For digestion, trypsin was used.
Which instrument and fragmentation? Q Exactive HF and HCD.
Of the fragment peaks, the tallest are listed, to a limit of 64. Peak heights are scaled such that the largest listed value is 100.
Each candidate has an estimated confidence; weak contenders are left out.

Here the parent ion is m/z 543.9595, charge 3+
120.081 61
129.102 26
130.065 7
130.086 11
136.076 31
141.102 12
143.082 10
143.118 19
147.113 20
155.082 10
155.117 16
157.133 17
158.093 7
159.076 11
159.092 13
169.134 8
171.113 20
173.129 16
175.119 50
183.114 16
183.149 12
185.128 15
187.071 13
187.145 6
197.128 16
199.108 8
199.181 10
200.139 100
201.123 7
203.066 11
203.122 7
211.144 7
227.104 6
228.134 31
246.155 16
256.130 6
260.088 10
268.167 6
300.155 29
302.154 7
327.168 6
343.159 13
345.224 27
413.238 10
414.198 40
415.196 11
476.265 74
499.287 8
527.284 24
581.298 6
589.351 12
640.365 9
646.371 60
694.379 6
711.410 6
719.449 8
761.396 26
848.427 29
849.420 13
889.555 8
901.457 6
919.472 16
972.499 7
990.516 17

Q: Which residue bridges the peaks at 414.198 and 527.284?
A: The gap is 113.086, which matches leucine or isoleucine (L/I), residue mass 113.084.

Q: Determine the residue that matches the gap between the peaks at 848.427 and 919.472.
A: That is a gap of 71.045, so it matches alanine (A) (residue mass 71.037).

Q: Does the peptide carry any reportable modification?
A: No, none to report.

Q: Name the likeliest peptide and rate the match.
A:
  NIDAIIAASDGIMVAR (confidence 0.99)

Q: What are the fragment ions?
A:
AA internal 143.082
GI-CO internal 143.118
AI-CO internal 157.133
y1-NH3 158.093
AS internal 159.076
GI internal 171.113
y1 175.119
AI internal 185.128
DA internal 187.071
a2 200.139
SD internal 203.066
b2 228.134
y2 246.155
SDG internal 260.088
IDA internal 300.155
GIM internal 302.154
b3 343.159
y3 345.224
IDAI internal 413.238
b4 414.198
y4 476.265
a5 499.287
b5 527.284
y5 589.351
b6 640.365
y6 646.371
b7-NH3 694.379
b7 711.410
y7 761.396
y8 848.427
y9-H2O 901.457
y9 919.472
y10-H2O 972.499